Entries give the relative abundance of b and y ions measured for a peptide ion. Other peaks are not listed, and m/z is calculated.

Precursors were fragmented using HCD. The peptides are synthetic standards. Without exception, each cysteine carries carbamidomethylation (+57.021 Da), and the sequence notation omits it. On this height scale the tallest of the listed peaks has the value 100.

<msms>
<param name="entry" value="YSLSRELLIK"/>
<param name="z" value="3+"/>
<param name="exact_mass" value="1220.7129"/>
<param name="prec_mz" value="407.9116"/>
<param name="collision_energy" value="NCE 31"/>
<mz_array>147.1128 187.1441 251.1026 260.1969 373.2809 429.7740 486.3160 529.8320 615.4076 849.4465 858.5407 962.5306</mz_array>
<intensity_array>38 1 7 14 5 11 31 100 3 3 4 4</intensity_array>
<ion>"y1" "y3++" "b2" "y2" "y3" "y7++" "y8++" "y9++" "y5" "b7" "y7" "b8"</ion>
</msms>

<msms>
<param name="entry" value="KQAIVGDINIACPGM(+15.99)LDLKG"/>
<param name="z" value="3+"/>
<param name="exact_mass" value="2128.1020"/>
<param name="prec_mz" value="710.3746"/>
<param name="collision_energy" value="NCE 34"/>
<mz_array>204.1343 257.1608 317.2183 328.1979 356.7030 413.2451 423.7231 432.2453 441.2820 470.2665 503.7384 526.8086 540.3504 545.3293 597.3719 692.3647 712.3988 749.3862 825.4828 846.4390 939.5258 1006.4696 1052.6099 1077.5067 1123.6470 1190.5908</mz_array>
<intensity_array>23 2 18 9 7 3 27 11 21 16 11 14 30 7 5 8 67 11 35 91 100 28 8 22 13 4</intensity_array>
<ion>"y2" "b2" "y3" "b3" "b7++" "b8++" "y8++" "y4" "b4" "b9++" "y9++" "b10++" "b5" "y5" "b6" "y6" "b7" "y7" "b8" "y8" "b9" "y9" "b10" "y10" "b11" "y11"</ion>
</msms>

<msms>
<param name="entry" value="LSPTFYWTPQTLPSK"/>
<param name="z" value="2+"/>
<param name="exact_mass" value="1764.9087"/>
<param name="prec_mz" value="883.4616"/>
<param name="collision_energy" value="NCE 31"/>
<mz_array>147.1128 201.1234 234.1448 298.1761 331.1976 385.7240 399.2238 444.2816 529.2875 545.3293 546.2922 673.3879 684.3533 709.3555 770.4407 783.4036 871.4883 895.4349 996.4825 1057.5676 1220.6310 1322.6416 1367.6995 1468.7471 1565.7998</mz_array>
<intensity_array>10 10 14 2 100 1 3 15 3 13 5 3 1 12 96 9 45 2 3 46 40 1 22 7 3</intensity_array>
<ion>"y1" "b2" "y2" "b3" "y3" "y7++" "b4" "y4" "y9++" "y5" "b5" "y6" "y11++" "b6" "y7" "y13++" "y8" "b7" "b8" "y9" "y10" "b11" "y11" "y12" "y13"</ion>
</msms>

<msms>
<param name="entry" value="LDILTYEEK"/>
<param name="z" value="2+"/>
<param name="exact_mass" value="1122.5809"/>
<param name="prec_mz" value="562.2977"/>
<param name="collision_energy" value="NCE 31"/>
<mz_array>147.1128 229.1183 276.1554 342.2024 405.1980 568.2613 669.3090 782.3931 895.4771 1010.5041</mz_array>
<intensity_array>45 85 16 46 18 26 98 100 55 50</intensity_array>
<ion>"y1" "b2" "y2" "b3" "y3" "y4" "y5" "y6" "y7" "y8"</ion>
</msms>

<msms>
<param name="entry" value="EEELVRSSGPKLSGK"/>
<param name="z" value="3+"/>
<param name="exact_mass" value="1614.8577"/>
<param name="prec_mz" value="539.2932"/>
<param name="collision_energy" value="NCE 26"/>
<mz_array>147.1128 204.1343 259.0925 291.1663 315.2027 343.7134 378.6980 387.2294 388.1351 404.2504 430.7455 465.7300 501.2191 508.7960 558.3302 614.8723 629.3981 663.3566 679.3936 686.4196 706.8726 735.3834 743.9149 773.4516 860.4836 930.4527 987.4742</mz_array>
<intensity_array>15 6 43 10 14 11 1 1 8 5 5 1 2 38 52 42 5 2 100 5 1 19 20 1 2 1 1</intensity_array>
<ion>"y1" "y2" "b2" "y3" "y6++" "y7++" "b6++" "y8++" "b3" "y4" "y9++" "b8++" "b4" "y10++" "y11++" "y12++" "y6" "b12++" "y13++" "y7" "b13++" "b14++" "y14++" "y8" "y9" "b8" "b9"</ion>
</msms>

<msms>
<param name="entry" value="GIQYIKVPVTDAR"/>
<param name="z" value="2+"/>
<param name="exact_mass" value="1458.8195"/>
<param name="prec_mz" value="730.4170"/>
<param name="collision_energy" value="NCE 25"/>
<mz_array>171.1128 175.1190 246.1561 299.1714 443.2613 462.2307 462.2347 499.8033 499.8053 561.2991 575.3188 581.3350 645.3643 658.3519 701.9062 703.4138 757.4203 802.4822 885.5153 998.5993 998.6033 1161.6626 1214.6780 1289.7212</mz_array>
<intensity_array>8 6 99 49 2 53 53 2 2 1 39 16 46 96 2 4 65 70 100 37 37 27 40 5</intensity_array>
<ion>"b2" "y1" "y2" "b3" "y8++" "y4" "b4" "y9++" "b9++" "y5" "b5" "y10++" "y11++" "y6" "y12++" "b6" "y7" "b7" "y8" "y9" "b9" "y10" "b11" "y11"</ion>
</msms>

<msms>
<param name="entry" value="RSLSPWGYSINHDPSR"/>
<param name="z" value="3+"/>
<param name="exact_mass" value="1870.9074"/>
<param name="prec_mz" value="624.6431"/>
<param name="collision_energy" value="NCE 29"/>
<mz_array>175.1190 262.1510 306.1484 359.2037 363.1699 392.7086 419.7119 444.2565 463.2279 474.2307 474.2403 517.7563 544.7596 573.2703 611.2896 631.3198 699.8493 714.8364 725.3325 727.3886 757.3628 758.3524 784.4100 814.8944 838.4166 849.4052 925.4486 947.4734 1034.5054 1088.5120 1145.5334 1147.5895 1261.6324 1331.6127</mz_array>
<intensity_array>19 5 15 100 15 4 8 20 14 23 23 10 7 11 27 4 7 4 43 20 62 21 36 6 13 6 16 14 21 5 9 9 9 3</intensity_array>
<ion>"y1" "y2" "y5++" "y3" "y6++" "b7++" "y7++" "b4" "y8++" "y4" "b8++" "b9++" "y9++" "y10++" "y5" "b11++" "b12++" "y12++" "y6" "b6" "b13++" "y13++" "b7" "y14++" "y7" "b15++" "y8" "b8" "b9" "y9" "y10" "b10" "b11" "y11"</ion>
</msms>

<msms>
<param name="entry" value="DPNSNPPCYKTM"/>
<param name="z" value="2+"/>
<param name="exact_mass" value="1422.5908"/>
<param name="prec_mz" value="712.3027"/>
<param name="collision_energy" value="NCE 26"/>
<mz_array>150.0583 213.0870 251.1060 327.1299 379.2010 414.1619 448.7039 505.7253 528.2049 542.2643 549.2413 587.2533 606.2628 625.2576 637.7772 654.7892 702.2949 722.3104 799.3477 882.3411 896.4005 1010.4434 1045.4044 1097.4755 1173.4994 1211.5183</mz_array>
<intensity_array>3 7 12 8 11 15 5 1 31 4 2 1 2 4 6 9 3 1 14 2 100 13 6 8 2 3</intensity_array>
<ion>"y1" "b2" "y2" "b3" "y3" "b4" "y7++" "y8++" "b5" "y4" "y9++" "b10++" "y10++" "b6" "b11++" "y11++" "y5" "b7" "y6" "b8" "y7" "y8" "b9" "y9" "b10" "y10"</ion>
</msms>

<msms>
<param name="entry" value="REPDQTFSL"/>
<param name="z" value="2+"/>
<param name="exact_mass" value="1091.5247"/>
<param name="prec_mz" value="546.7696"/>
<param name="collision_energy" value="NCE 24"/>
<mz_array>132.1019 219.1339 286.1510 364.1721 366.2024 437.7063 467.2500 481.2223 498.2307 626.2892 710.3356 727.3369 807.3883 874.4053 961.4374</mz_array>
<intensity_array>18 77 4 11 7 7 2 36 5 16 5 47 3 100 28</intensity_array>
<ion>"y1" "y2" "b2" "b6++" "y3" "b7++" "y4" "b8++" "b4" "b5" "y6" "b6" "y7" "b7" "b8"</ion>
</msms>